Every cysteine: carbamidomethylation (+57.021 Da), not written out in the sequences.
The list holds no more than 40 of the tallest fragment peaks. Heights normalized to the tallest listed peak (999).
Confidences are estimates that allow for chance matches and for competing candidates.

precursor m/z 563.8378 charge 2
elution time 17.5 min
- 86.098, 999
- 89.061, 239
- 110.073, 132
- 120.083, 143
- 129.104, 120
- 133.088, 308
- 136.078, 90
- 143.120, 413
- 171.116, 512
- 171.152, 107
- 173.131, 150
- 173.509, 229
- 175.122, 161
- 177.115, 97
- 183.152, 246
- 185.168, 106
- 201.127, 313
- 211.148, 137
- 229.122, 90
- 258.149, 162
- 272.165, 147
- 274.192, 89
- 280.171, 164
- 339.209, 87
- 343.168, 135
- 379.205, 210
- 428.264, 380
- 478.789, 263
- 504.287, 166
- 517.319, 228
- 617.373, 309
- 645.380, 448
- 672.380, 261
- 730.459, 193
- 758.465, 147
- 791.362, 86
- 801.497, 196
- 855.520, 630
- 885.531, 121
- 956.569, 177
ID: AVTPIQALASR
Certainty: 99%
PTMs: none
Calculated mass: 1125.6506 Da
Mass error: +9.3 ppm
Share of listed intensity explained: 59%
Bond coverage: 6 of 10
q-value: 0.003
Precursor neutral mass: 1125.661 Da
Specificity: one end was not made by the enzyme
Order taken from the database: A1-V2, A7-S10
Matched peaks:
175.122  y1
517.319  y5
645.380  y6
758.465  y7
855.520  y8
428.264  y8^2
956.569  y9
478.789  y9^2
171.116  b2
272.165  b3
143.120  a2
173.131  internal-VT-CO
183.152  internal-PI-CO
201.127  internal-VT
211.148  internal-PI
339.209  internal-PIQ
86.098  immonium L/I

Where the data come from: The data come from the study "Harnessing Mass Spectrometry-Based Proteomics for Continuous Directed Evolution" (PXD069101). Species: Saccharomyces cerevisiae. Digestion of the proteins employed trypsin. Acquired with HCD fragmentation.